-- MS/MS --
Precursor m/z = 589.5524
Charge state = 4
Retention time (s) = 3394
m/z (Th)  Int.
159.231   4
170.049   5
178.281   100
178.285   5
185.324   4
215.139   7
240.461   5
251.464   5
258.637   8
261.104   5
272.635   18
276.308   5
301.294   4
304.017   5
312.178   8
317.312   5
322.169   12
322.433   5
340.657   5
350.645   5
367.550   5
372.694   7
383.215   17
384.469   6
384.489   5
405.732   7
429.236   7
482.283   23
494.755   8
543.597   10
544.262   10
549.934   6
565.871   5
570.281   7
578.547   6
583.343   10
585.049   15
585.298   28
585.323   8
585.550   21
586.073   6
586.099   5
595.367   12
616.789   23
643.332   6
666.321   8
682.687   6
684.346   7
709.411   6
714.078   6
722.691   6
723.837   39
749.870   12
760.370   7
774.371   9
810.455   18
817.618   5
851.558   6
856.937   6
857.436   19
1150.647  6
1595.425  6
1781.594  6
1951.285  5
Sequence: HTAPHVTLMDEVDVTNLVAHR, probability 0.99
Elemental formula: C101H163N31O32S | Monoisotopic mass: 2354.1801 Da | Precursor error: +0.2 ppm | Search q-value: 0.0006 | Measured neutral mass: 2354.180 Da | Residues whose order the peaks leave open: H1-A3, P4-H5, D10-E11, H20-R21
What each peak is:
| m/z | ion |
|---|---|
| 215.139 | int(TL) |
| 272.635 | b5++ |
| 312.178 | y2 |
| 322.169 | b6++ |
| 372.694 | b7++ |
| 383.215 | y3 |
| 405.732 | y7++ |
| 429.236 | b8++ |
| 482.283 | y4 |
| 494.755 | b9++ |
| 544.262 | b5 |
| 585.049 | precursor-H2O++++ |
| 585.298 | precursor-NH3++++ |
| 585.550 | precursor-NH3++++ M+1 |
| 595.367 | y5 |
| 616.789 | b11++ |
| 643.332 | b6 |
| 666.321 | b12++ |
| 682.687 | y18+++ |
| 684.346 | y12++ |
| 709.411 | y6 |
| 723.837 | b13++ |
| 749.870 | y13++ |
| 810.455 | y7 |
| 856.937 | y15++ |

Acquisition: In terms of species, the sample is from Bacillus subtilis subsp. subtilis str. 168. Experimental condition: strain: 168; material: cells, soluble proteome; treatment: in-cell crosslinking with DSSO; extract: crosslinked peptides enriched by cation exchange and size exclusion chromatography. Proteins were digested with trypsin. Spectrometer: Orbitrap Fusion Lumos.